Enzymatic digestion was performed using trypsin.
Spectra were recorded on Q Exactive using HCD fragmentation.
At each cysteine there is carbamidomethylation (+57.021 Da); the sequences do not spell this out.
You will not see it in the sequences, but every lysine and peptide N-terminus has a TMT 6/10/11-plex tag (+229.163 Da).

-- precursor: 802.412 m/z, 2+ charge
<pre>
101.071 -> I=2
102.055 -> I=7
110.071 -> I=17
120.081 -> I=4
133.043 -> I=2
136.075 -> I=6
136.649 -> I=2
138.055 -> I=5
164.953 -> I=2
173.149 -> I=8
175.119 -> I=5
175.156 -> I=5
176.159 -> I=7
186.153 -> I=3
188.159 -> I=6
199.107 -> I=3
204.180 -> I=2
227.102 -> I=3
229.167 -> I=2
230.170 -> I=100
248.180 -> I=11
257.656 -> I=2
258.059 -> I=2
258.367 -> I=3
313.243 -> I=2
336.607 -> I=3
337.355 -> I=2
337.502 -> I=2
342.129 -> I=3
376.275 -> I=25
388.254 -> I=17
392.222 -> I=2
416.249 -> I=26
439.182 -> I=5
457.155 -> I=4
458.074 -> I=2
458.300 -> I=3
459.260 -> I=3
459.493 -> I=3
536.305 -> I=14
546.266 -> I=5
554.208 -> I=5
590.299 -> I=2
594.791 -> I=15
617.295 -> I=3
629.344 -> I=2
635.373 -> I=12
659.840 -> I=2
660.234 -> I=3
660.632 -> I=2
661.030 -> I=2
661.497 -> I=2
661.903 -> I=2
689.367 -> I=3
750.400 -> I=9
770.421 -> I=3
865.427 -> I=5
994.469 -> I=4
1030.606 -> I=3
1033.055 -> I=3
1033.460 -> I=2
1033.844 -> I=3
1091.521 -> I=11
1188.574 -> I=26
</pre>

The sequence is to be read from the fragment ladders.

The precursor ion (m/z 802.412, charge 2+) has a neutral mass of 1602.809 Da.

From the C-terminus, the y series, with water plus one proton (19.018) as its origin:
y1 376.275: +357.257 = K(+229.16)
y2 536.305: +160.030 = C(+57.02)
y3 635.373: +99.068 = V
y4 750.400: +115.027 = D
y5 865.427: +115.027 = D
y6 994.469: +129.042 = E
y7 1091.521: +97.052 = P
y8 1188.574: +97.053 = P
The last y ion falls 415.24 short of MH+, which corresponds to W with the terminal +229.16

Match: WPPEDDVCK, calculated mass 1602.812 Da.

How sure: 99%
Peak annotations: 102.055 (immonium E); 133.043 (immonium C(cam)); 230.170 (cleaved tag); 342.129 (internal-PED); 376.275 (y1); 388.254 (a1); 416.249 (b1); 439.182 (internal-PPED); 457.155 (internal-PEDD); 536.305 (y2); 546.266 (y7^2); 554.208 (internal-PPEDD); 594.791 (y8^2); 635.373 (y3); 750.400 (y4); 865.427 (y5); 994.469 (y6); 1091.521 (y7); 1188.574 (y8)